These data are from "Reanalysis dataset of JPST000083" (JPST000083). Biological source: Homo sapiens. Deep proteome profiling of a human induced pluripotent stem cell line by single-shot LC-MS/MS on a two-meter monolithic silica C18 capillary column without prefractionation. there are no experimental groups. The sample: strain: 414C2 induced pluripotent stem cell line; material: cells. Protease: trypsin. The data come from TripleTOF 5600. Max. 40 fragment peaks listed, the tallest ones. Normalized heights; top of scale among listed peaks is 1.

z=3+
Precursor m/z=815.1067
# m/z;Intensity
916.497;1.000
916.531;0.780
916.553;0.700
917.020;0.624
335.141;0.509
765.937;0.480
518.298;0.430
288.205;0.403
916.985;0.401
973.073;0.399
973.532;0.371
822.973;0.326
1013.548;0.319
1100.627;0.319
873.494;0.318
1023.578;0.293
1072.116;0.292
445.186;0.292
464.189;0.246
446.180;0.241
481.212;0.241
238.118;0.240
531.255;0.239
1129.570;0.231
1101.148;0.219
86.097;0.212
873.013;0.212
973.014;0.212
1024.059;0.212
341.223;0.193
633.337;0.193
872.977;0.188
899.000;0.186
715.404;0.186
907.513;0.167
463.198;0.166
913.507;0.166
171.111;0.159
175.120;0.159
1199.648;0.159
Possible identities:
  ENGPTLSTISALLDELRDTELR | 90%
Theoretical neutral mass: 2442.2602 Da | Precursor mass error: +15.6 ppm | Matched intensity: 27% | Cleavages seen: 6 of 21 | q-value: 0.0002 | Protein: Protein Jumonji (JARID2, Q92833) | Position in protein: 1073-1094 | Species: Homo sapiens | Order not shown by the fragments: E1-P4, T5-L6, T8-D18, T19-E20
Peak labels: y1 (175.12); y2 (288.21); y4 (518.30); y15 2+ (872.98); y16 2+ (916.50); y18 2+ (1023.58); y8-H2O (1013.55); y9-NH3 (1129.57); b5-H2O (481.21); immonium L/I (86.10)